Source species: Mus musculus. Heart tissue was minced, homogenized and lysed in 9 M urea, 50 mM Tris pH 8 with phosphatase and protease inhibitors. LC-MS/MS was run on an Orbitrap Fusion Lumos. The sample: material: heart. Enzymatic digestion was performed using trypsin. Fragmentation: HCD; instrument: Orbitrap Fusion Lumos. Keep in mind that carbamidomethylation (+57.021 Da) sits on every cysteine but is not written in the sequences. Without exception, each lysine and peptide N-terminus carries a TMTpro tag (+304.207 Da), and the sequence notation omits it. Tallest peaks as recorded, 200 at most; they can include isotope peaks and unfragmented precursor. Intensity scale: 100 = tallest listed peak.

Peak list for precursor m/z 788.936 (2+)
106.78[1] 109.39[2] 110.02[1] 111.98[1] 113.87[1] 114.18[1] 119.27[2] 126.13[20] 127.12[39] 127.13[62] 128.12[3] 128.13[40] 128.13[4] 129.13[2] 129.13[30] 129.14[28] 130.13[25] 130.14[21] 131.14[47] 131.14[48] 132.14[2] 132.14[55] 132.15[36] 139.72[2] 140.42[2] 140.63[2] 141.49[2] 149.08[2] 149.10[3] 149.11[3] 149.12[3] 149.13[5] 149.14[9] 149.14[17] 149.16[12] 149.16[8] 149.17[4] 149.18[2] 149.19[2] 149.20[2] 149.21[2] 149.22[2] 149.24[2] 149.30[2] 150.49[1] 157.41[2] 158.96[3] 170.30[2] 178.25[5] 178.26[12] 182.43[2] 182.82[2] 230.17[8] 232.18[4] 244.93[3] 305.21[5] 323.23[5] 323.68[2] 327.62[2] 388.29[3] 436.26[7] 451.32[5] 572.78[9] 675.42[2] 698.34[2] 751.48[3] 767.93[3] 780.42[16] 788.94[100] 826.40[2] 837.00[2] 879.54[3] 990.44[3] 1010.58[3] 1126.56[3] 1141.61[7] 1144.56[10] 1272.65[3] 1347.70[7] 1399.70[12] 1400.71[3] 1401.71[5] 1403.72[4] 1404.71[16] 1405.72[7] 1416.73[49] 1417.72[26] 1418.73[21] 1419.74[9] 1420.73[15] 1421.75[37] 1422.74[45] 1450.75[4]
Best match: MMMQSGRK, 90%
Molecular formula: C53[13C]14H119N15[15N]4O17S3
Theoretical neutral mass: 1575.8545 Da
Intensity explained: 58%
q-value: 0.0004
Precursor neutral mass: 1575.857 Da
Peak annotations: reporter = 126.13, reporter = 127.12, reporter = 127.13, reporter = 128.12, reporter = 128.13, reporter = 128.13, reporter = 129.13, reporter = 129.13, reporter = 129.14, reporter = 130.13, reporter = 130.14, reporter = 131.14, reporter = 131.14, reporter = 132.14, reporter = 132.14, reporter = 132.15, intact tag = 305.21, b1 = 436.26, y1 = 451.32, b3 = 698.34, y4 = 751.48, precursor-NH3++ = 780.42, precursor++ = 788.94, b4 = 826.40, y5 = 879.54, y6 = 1010.58, b7 = 1126.56, y7 = 1141.61